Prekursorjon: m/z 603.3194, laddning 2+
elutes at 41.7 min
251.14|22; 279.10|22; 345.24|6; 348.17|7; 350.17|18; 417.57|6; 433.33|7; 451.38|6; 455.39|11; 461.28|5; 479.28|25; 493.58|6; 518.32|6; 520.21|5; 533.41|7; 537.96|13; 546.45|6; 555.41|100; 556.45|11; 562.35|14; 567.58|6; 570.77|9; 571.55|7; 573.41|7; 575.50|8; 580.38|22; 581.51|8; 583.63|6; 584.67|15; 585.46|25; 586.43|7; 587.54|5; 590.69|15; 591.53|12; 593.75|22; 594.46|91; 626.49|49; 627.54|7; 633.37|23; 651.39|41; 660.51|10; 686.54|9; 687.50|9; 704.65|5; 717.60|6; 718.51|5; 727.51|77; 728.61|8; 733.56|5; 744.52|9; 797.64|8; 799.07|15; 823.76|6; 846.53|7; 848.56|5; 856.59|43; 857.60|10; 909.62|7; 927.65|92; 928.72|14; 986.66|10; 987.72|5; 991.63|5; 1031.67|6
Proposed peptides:
1) MFAETAPIAVR (firm, 99%)
PTMs: none; Calculated monoisotopic mass: 1204.6274 Da; Mass error: -2.6 ppm; Backbone bonds with an ion: 8 of 10; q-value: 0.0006; Residues whose order the peaks leave open: P7-I8, A9-V10
Ion assignments: 345.24 y3, 555.41 y5, 626.49 y6, 727.51 y7, 856.59 y8, 927.65 y9, 537.96 y10^2, 279.10 b2, 350.17 b3, 479.28 b4, 580.38 b5, 651.39 b6, 1031.67 b10, 909.62 y9-H2O, 455.39 y9-H2O^2, 461.28 b4-H2O, 562.35 b5-H2O, 633.37 b6-H2O, 251.14 a2, 451.38 a4, 594.46 precursor-H2O^2, 556.45 y5 M+1, 581.51 b5 M+1, 627.54 y6 M+1, 728.61 y7 M+1, 857.60 y8 M+1, 928.72 y9 M+1

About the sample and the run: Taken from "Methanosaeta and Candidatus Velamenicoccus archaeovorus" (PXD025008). Proteins were cut into peptides with trypsin. Recorded with CID fragmentation (instrument: LTQ Orbitrap Velos). Expect fragment mass errors of up to 0.5 m/z.